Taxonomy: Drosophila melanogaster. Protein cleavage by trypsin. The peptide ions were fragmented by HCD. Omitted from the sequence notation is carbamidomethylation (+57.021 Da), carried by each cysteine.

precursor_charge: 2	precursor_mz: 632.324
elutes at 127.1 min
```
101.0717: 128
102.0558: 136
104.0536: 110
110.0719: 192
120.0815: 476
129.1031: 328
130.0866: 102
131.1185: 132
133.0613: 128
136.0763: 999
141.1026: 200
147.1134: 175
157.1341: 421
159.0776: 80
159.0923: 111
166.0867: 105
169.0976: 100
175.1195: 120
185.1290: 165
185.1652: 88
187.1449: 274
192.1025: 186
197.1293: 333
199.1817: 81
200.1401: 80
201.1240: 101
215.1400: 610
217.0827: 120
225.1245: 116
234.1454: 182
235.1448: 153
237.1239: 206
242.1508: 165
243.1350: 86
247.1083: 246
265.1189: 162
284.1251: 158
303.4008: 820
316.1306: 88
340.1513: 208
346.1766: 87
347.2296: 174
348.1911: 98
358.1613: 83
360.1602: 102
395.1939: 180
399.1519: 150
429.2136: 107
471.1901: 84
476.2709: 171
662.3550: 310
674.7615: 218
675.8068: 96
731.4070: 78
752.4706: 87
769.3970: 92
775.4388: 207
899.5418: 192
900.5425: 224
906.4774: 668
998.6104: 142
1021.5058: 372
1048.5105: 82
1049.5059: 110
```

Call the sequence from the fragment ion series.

Given a precursor m/z of 632.324 and a charge of 2+, the neutral mass equals 1262.633 Da.

Stepping through the y ions from the C-terminus, beginning from water plus a proton (19.018):
y1 147.1134: +128.0956 = K
y2 234.1454: +87.0320 = S
y3 347.2296: +113.0842 = L/I
y4 476.2709: +129.0413 = E
y5 662.3550: +186.0841 = W
y6 775.4388: +113.0838 = L/I
y7 906.4774: +131.0386 = M
y8 1021.5058: +115.0284 = D
How far from the last y ion to MH+? 242.13 = possibly E + L/I, or K + N

Beginning at a proton (1.007), read the b ions from the N-terminus:
b2 243.1350: +242.1277 = possibly E + L/I, or K + N
b3 358.1613: +115.0263 = D

Result: [242.1277]DMLWELSK, incomplete where a mass is shown. I and L are not distinguished.

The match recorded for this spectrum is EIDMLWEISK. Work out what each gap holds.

Gap 242.1277 -> EI (242.127)
Whole peptide: calculated 1262.622 Da, measured 1262.633.

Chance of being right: 99%
Marked peaks: 147.1134: y1 | 234.1454: y2 | 347.2296: y3 | 476.2709: y4 | 662.3550: y5 | 775.4388: y6 | 906.4774: y7 | 1021.5058: y8 | 243.1350: b2 | 358.1613: b3 | 129.1031: y1-H2O | 130.0866: y1-NH3 | 225.1245: b2-H2O | 340.1513: b3-H2O | 471.1901: b4-H2O | 102.0558: a1 | 215.1400: a2 | 360.1602: int(IDM) | 429.2136: int(LWE) | 104.0536: imm M | 159.0923: imm W